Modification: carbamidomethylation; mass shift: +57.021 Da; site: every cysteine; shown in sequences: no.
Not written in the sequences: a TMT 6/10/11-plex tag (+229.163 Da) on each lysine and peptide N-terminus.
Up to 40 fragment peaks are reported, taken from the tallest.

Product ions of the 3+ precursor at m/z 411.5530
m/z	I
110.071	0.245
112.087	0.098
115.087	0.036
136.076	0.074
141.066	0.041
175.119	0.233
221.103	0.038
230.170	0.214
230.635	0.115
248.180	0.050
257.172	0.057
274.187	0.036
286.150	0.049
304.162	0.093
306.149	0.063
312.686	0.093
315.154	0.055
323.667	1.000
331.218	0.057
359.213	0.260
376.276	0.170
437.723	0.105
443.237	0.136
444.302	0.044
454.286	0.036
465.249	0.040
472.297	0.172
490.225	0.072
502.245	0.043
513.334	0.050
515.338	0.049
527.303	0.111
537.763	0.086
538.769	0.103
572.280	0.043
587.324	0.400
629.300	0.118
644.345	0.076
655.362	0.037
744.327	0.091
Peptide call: ELDGERER
Probability correct: 99%
Chemical formula: C47[13C]4H86N15[15N]O19
Explained intensity: 70%
Bonds covered: 7 of 7
Source protein: Tropomyosin alpha-4 chain (Tpm4, Q6IRU2)
Species: Mus musculus
Precursor neutral mass: 1231.637 Da
Residues whose order the peaks leave open: none
Peak identities:
- Imm-R-NH3, 112.087
- y1, 175.119
- tag ion, 230.170
- y3++, 230.635
- y2-H2O, 286.150
- y2, 304.162
- y5-NH3++, 315.154
- y5++, 323.667
- a1, 331.218
- b1, 359.213
- y7++, 437.723
- y3-NH3, 443.237
- a2, 444.302
- b2-H2O, 454.286
- b6++, 465.249
- b2, 472.297
- y4-NH3, 572.280
- b3, 587.324
- y5-NH3, 629.300
- b4, 644.345
- y6-NH3, 744.327

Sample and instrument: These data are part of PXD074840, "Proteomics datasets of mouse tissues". The sample analysed here came from Mus musculus. Tissue-resolved proteome and N-glycoproteome atlas of adult male and female C57BL/6N mice across many tissues. Each tissue was analysed as a TMT 11-plex set of five males and five females plus a pooled reference. Sample conditions: strain: C57BL/6N; sex: male and female mixed in TMT set. Peptides were generated by digestion with trypsin. Mass spectrometer: Orbitrap Exploris 240. Fragmentation method: HCD.